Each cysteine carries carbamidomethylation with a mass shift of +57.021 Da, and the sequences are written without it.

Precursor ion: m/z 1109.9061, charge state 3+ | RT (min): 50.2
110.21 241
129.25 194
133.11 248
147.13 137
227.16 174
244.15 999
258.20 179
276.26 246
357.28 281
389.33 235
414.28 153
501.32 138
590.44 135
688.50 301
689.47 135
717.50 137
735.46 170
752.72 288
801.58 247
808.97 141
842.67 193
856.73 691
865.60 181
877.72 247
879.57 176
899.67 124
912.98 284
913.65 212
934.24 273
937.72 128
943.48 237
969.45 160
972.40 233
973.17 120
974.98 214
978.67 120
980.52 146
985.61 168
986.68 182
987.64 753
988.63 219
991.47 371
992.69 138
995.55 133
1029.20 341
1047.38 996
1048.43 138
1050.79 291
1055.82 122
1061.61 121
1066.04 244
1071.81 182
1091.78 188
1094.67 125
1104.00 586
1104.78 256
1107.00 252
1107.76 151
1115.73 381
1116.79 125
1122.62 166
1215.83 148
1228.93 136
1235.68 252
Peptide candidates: {"DQLGSSFYSHLPELHIFQIKGEIGNQLEK": "99%"}
Mods: none | Error: +0.9 ppm | Intensity explained: 67% | Bonds covered: 22 of 28 | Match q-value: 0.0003 | Measured neutral mass: 3326.696 Da | Stretches of unproven order: D1-Q2, S6-F7, P12-E13, G21-E22, G24-Q26
Ion assignments: 110.21 [imm H] | 129.25 [y1-H2O+] | 147.13 [y1+] | 227.16 [b2-NH3+] | 244.15 [b2+] | 258.20 [y2-H2O+] | 276.26 [y2+] | 357.28 [b3+] | 389.33 [y3+] | 414.28 [b4+] | 501.32 [b5+] | 688.50 [y6+] | 689.47 [y6+ iso1] | 717.50 [b7-H2O+] | 735.46 [b7+] | 752.72 [y13++] | 801.58 [y7+] | 808.97 [y14++] | 856.73 [b15++] | 877.72 [y15++] | 912.98 [b16++] | 934.24 [y16++] | 985.61 [b9+] | 986.68 [b17++] | 987.64 [y9+] | 988.63 [y9+ iso1] | 991.47 [y26+++] | 1029.20 [y27+++] | 1047.38 [y18++] | 1050.79 [b18++] | 1061.61 [b28+++] | 1115.73 [y10+] | 1116.79 [y10+ iso1] | 1122.62 [b10+] | 1215.83 [y21++] | 1228.93 [y11+] | 1235.68 [b11+]

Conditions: The sample: run type: standard; material: synthetic tryptic peptide pool. Precursors were fragmented using HCD; instrument: Orbitrap Fusion ETD. Fragments were measured at unit resolution, so match them within 0.5 m/z. Source: synthetic peptides.